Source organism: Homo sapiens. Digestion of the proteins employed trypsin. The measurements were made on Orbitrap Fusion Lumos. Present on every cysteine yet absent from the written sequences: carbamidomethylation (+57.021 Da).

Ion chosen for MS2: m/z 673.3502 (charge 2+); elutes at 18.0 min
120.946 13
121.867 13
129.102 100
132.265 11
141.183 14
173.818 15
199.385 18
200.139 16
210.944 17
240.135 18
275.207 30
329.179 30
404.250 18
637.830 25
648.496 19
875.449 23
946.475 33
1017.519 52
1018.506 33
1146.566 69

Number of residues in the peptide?
Length: 12 residues.

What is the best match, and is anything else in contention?
AKEAAEQDVEKK
Confidence in the match: very strong
Lower-ranked matches: none

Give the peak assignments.
129.102 = y1-H2O+, 200.139 = b2+, 275.207 = y2+, 329.179 = b3+, 404.250 = y3+, 637.830 = y11++, 875.449 = y7+, 946.475 = y8+, 1017.519 = y9+, 1146.566 = y10+

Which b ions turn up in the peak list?
b2 and b3.

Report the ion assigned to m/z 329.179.
That peak, m/z 329.179, is b3+: the first 3 residues (AKE), charge 1+.

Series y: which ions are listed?
y2, y3, y7, y8, y9, y10 and y11.